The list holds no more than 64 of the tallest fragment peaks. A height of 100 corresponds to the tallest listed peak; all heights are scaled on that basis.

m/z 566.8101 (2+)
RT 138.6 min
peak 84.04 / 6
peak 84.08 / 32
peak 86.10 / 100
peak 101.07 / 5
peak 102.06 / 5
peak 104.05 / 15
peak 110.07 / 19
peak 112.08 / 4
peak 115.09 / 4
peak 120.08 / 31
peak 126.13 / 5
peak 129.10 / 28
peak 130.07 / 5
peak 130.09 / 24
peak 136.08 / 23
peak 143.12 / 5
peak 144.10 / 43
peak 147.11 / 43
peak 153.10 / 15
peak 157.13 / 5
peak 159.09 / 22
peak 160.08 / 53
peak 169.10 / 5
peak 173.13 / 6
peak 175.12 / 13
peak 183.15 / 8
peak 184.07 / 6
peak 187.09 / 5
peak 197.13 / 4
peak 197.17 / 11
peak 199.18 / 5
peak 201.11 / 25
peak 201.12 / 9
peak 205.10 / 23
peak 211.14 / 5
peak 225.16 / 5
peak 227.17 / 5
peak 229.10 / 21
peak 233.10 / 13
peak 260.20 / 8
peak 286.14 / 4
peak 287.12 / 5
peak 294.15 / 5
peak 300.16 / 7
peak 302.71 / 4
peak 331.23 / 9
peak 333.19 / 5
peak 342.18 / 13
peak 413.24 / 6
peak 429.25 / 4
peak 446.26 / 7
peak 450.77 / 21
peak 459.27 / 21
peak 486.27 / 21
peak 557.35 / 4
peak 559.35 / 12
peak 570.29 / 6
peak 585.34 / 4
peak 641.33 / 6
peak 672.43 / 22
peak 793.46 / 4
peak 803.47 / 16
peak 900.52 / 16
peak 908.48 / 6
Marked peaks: 147.11 = y1 +K, 260.20 = y2 +L, 331.23 = y3 +A, 446.26 = y4 +D, 559.35 = y5 +L, 672.43 = y6 +L, 803.47 = y7 +M, 900.52 = y8 +P, 450.77 = y8^2, 233.10 = b2 +MT, 129.10 = y1-H2O, 130.09 = y1-NH3, 205.10 = a2, 300.16 = int. LDA, 342.18 = int. PML, 413.24 = int. LLDA, 570.29 = int. PMLLD, 84.08 = immonium K-NH3, 86.10 = immonium L/I, 104.05 = immonium M
Candidates: {"MTPMLLDALK": "near certain"}
Mods: none
Theoretical neutral mass: 1131.6032 Da
Precursor error: +2.2 ppm
Matched intensity: 47%
Bonds covered: 8 of 9
Species: Caenorhabditis elegans

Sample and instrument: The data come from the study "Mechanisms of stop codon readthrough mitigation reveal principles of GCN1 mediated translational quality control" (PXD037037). The study's record names Caenorhabditis elegans and Homo sapiens. Protein cleavage by trypsin. Fragmentation: HCD; instrument: Q Exactive HF.